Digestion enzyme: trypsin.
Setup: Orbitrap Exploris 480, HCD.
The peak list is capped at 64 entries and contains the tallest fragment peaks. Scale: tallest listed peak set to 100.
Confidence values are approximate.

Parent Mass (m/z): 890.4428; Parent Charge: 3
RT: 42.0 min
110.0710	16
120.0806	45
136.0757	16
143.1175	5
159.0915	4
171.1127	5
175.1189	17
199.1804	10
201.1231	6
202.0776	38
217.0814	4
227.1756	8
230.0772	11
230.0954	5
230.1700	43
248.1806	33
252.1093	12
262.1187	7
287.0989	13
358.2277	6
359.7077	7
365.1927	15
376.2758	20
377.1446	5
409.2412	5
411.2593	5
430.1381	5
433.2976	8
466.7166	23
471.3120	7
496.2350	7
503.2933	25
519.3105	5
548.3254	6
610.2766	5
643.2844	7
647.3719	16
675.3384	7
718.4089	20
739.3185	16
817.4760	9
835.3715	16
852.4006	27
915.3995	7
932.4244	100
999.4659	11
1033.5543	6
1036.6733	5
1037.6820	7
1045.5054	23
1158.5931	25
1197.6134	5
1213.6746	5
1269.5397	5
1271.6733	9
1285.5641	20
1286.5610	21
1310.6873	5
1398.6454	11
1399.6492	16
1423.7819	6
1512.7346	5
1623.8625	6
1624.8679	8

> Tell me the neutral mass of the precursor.
The calculation (m/z − 1.00728) × 3 returns 2668.307 Da.

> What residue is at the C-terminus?
Arginine, written R.

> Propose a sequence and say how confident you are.
NHLMNELFNDGLIILPC[+57.0215]GDQSLR, secure

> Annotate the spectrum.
{"175.1189": "y1", "503.2933": "y4", "675.3384": "y6", "835.3715": "y7", "932.4244": "y8", "466.7166": "y8(2+)", "1045.5054": "y9", "1158.5931": "y10", "1271.6733": "y11", "252.1093": "b2", "365.1927": "b3", "496.2350": "b4", "610.2766": "b5", "739.3185": "b6", "852.4006": "b7", "999.4659": "b8", "1285.5641": "b11", "643.2844": "b11(2+)", "1398.6454": "b12", "915.3995": "y8-NH3", "1423.7819": "y13-H2O", "143.1175": "internal GL-CO", "171.1127": "internal GL", "199.1804": "internal LI-CO", "201.1231": "internal SL", "227.1756": "internal LI", "230.0772": "internal ND", "262.1187": "internal FN", "287.0989": "internal NDG", "377.1446": "internal FND", "430.1381": "internal PC[+57.0215]GD", "110.0710": "Imm-H", "120.0806": "Imm-F", "1286.5610": "b11 M+1", "1399.6492": "b12 M+1"}

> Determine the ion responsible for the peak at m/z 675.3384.
It is y6 at m/z 675.3384: the last 6 residues (GDQSLR), charge 1+.

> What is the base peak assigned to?
m/z 932.4244 represents y8, namely the last 8 residues (PCGDQSLR), charge 1+.

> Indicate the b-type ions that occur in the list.
b2, b3, b4, b5, b6, b7, b8, b11 and b12.

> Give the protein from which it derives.
L-lysine-epsilon aminotransferase (EG352_02385, A0AAD0YTL4, Chryseobacterium indologenes), residues 393 to 415 (other genes whose proteins hold it: 1).